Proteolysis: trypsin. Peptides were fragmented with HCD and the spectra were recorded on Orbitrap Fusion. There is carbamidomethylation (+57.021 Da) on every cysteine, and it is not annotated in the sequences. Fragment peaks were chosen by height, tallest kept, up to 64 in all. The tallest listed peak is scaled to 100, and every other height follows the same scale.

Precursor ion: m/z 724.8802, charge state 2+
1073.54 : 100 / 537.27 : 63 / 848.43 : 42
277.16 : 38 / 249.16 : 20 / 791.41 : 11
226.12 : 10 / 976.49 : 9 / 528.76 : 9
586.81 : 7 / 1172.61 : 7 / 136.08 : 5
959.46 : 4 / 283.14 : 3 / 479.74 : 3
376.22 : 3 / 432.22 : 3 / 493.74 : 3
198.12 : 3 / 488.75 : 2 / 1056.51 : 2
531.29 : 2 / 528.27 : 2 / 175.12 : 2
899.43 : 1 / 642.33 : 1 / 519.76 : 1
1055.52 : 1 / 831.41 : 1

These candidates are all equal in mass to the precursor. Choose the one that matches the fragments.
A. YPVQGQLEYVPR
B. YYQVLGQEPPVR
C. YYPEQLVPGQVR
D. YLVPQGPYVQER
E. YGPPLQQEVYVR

Answer: D
Totals of matched b and y ions: 1 for A, 1 for B, 1 for C, 13 for D and 1 for E.

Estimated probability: 99%
Annotated peaks: imm(Y) = 136.08; y1 = 175.12; int. PQ-28 = 198.12; int. PQ = 226.12; a2 = 249.16; b2 = 277.16; int. PQG = 283.14; b3 = 376.22; y3 = 432.22; y8-18^2+ = 479.74; y8^2+ = 488.75; y9-18^2+ = 528.27; y9-17^2+ = 528.76; y4 = 531.29; y9^2+ = 537.27; y10^2+ = 586.81; int. PQGPYV = 642.33; y6 = 791.41; y7-17 = 831.41; y7 = 848.43; y8-17 = 959.46; y8 = 976.49; y9-18 = 1055.52; y9-17 = 1056.51; y9 = 1073.54; y10 = 1172.61